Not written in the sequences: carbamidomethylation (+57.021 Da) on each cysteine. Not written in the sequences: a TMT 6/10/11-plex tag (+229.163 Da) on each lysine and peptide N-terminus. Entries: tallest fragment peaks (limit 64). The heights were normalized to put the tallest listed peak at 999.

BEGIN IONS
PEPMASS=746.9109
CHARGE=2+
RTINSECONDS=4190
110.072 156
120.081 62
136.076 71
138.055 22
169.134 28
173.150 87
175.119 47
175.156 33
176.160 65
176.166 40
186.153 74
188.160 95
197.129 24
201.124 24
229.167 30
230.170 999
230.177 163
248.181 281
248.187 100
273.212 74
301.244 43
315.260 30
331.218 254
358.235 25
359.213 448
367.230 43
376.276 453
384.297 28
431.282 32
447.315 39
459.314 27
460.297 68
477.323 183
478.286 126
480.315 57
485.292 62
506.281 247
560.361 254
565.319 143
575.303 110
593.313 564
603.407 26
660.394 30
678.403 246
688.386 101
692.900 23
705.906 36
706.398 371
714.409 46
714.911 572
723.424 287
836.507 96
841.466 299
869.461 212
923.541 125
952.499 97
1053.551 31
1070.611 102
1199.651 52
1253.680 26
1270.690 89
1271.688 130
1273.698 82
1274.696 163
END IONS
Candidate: EFSIYM(ox)TK (near certain)
Calculated mass: 1491.8049 Da
Precursor mass error: +1.6 ppm
Bonds covered: 7 of 7
Protein match: Aspartate aminotransferase, mitochondrial (GOT2, P00505)
Residues the ladder does not order: none
Labelled peaks: [(120.081, "F immonium"), (136.076, "Y immonium"), (230.170, "whole tag"), (331.218, "a1"), (359.213, "b1"), (376.276, "y1"), (459.314, "y2-H2O"), (460.297, "y2-NH3"), (477.323, "y2"), (478.286, "a2"), (506.281, "b2"), (560.361, "y3-CH4SO"), (565.319, "a3"), (575.303, "b3-H2O"), (593.313, "b3"), (678.403, "a4"), (688.386, "b4-H2O"), (706.398, "b4"), (714.911, "p-CH4SO 2+"), (723.424, "y4-CH4SO"), (836.507, "y5-CH4SO"), (841.466, "a5"), (869.461, "b5"), (923.541, "y6-CH4SO"), (952.499, "b6-CH4SO"), (1053.551, "b7-CH4SO"), (1070.611, "y7-CH4SO")]

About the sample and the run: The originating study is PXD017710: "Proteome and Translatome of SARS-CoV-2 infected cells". The biological source of the sample is Homo sapiens. Conditions of this sample: run type: fraction series; material: cells; fraction: 6. Digest: trypsin. Tandem mass spectra were obtained on Q Exactive HF by means of HCD fragmentation.